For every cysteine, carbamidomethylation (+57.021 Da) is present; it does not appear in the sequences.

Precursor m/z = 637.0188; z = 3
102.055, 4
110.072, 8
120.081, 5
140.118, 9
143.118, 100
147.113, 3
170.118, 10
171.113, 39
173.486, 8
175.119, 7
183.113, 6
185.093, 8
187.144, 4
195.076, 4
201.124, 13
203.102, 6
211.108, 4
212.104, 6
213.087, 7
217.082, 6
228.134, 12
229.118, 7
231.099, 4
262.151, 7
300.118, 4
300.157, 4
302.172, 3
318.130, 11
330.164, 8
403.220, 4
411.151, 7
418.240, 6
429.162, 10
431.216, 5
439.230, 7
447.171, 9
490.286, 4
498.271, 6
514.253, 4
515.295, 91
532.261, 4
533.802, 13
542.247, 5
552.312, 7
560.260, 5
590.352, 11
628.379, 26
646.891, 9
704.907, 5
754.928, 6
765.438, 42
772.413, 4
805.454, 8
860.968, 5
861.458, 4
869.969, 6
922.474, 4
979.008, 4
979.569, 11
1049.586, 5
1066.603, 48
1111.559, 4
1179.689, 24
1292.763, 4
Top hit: AVETTDIISK[hydroxyisobutyryl]HLPGVSR
Certainty: 90%
PTMs: hydroxyisobutyrylation on K10
Calculated monoisotopic mass: 1908.0316 Da
Backbone bonds with an ion: 13 of 16
Protein: Serine/threonine-protein phosphatase PGAM5, mitochondrial (Pgam5, Q8BX10)
Position in protein: 152-168
Organism: Mus musculus
Precursor neutral mass: 1908.035 Da
Residues the ladder does not order: A1-V2, T5-D6, G14-V15
Marked peaks:
102.055, 4 E immonium
110.072, 8 H immonium
120.081, 5 ?
140.118, 9 ?
143.118, 100 a2
147.113, 3 ?
170.118, 10 ?
171.113, 39 b2
173.486, 8 ?
175.119, 7 y1
183.113, 6 int(IS-H2O)
185.093, 8 int(TT-H2O)
187.144, 4 ?
195.076, 4 ?
201.124, 13 int(IS)
203.102, 6 int(TT)
211.108, 4 int(VE-H2O)
212.104, 6 ?
213.087, 7 int(ET-H2O)
217.082, 6 int(TD)
228.134, 12 ?
229.118, 7 int(VE)
231.099, 4 int(ET)
262.151, 7 y2
300.118, 4 int(TTD-H2O)
300.157, 4 b3
302.172, 3 int(SK[hydroxyisobutyryl])
318.130, 11 int(TTD)
330.164, 8 int(VET)
403.220, 4 ?
411.151, 7 ?
418.240, 6 y4
429.162, 10 ?
431.216, 5 int(VETT)
439.230, 7 int(SK[hydroxyisobutyryl]H)
447.171, 9 int(ETTD)
490.286, 4 y8²⁺
498.271, 6 y5-NH3
514.253, 4 ?
515.295, 91 y5
532.261, 4 ?
533.802, 13 y9²⁺
542.247, 5 ?
552.312, 7 int(ISK[hydroxyisobutyryl]H)
560.260, 5 ?
590.352, 11 y10²⁺
628.379, 26 y6
646.891, 9 y11²⁺
704.907, 5 ?
754.928, 6 y13²⁺
765.438, 42 y7
772.413, 4 ?
805.454, 8 y14²⁺
860.968, 5 y15-H2O²⁺
861.458, 4 y15-NH3²⁺
869.969, 6 y15²⁺
922.474, 4 ?
979.008, 4 ?
979.569, 11 y8
1049.586, 5 y9-NH3
1066.603, 48 y9
1111.559, 4 ?
1179.689, 24 y10
1292.763, 4 y11

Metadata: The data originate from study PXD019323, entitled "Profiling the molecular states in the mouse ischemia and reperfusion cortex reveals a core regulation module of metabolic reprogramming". The sample derives from Mus musculus. Digestion enzyme: trypsin. The instrument in this experiment was Q Exactive Plus; ions were fragmented by HCD.